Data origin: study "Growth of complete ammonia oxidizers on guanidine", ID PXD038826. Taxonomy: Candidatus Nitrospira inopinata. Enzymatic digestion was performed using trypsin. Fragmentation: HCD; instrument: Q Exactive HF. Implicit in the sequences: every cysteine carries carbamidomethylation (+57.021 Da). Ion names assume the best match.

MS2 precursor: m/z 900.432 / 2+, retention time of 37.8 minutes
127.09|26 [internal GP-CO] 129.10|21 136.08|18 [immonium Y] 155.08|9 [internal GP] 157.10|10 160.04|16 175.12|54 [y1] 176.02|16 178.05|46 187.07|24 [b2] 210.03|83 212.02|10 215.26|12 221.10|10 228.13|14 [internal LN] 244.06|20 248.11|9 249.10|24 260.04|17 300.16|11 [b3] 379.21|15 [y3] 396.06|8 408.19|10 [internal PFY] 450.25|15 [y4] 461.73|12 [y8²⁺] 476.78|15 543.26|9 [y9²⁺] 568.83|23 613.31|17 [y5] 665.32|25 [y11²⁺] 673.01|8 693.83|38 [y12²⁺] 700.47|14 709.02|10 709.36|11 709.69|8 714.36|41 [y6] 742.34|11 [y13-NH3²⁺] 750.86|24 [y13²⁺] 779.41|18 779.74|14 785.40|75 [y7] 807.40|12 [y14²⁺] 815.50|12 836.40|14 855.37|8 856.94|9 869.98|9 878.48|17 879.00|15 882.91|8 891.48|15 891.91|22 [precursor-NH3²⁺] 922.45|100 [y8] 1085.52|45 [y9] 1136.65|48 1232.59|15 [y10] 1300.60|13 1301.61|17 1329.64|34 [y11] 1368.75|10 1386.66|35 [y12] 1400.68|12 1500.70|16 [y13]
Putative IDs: {"GELNGPFYHATYAGFR": "confident"}
Modifications: none | Monoisotopic mass: 1798.8427 Da | Cleavages seen: 13 of 15 | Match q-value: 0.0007 | Source protein: Short chain amide porin (NITINOP_3364, A0A0S4KWX2) | Taxon: Candidatus Nitrospira | Stretches of unproven order: G1-E2, G14-F15